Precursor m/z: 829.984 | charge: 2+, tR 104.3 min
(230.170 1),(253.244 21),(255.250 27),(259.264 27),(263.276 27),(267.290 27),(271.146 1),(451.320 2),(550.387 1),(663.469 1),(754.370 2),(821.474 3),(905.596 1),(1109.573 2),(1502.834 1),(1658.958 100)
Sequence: [+304.2071]-YNGDIEIVK[+304.2071] (confidence 90%)
Modified residues: a TMTpro tag on the N-terminus and a TMTpro tag on K9 | Molecular formula: C63[13C]14H125N13[15N]4O22 | Bond coverage: 4 of 8 | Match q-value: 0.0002
Matched peaks: y1+ at 451.320, y2+ at 550.387, y3+ at 663.469, y5+ at 905.596, b4+ at 754.370, b7+ at 1109.573, p-NH3++ at 821.474, p+ at 1658.958

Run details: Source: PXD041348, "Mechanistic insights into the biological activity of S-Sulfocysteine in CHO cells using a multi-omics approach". The sample was prepared from Cricetulus griseus. Experimental condition: run type: fraction series; strain: CHO-K1 GS; material: cells; extract: tryptic peptides, high pH reversed-phase fraction; fraction: fraction 2. Digestion protease: trypsin. The spectra were recorded on timsTOF Pro.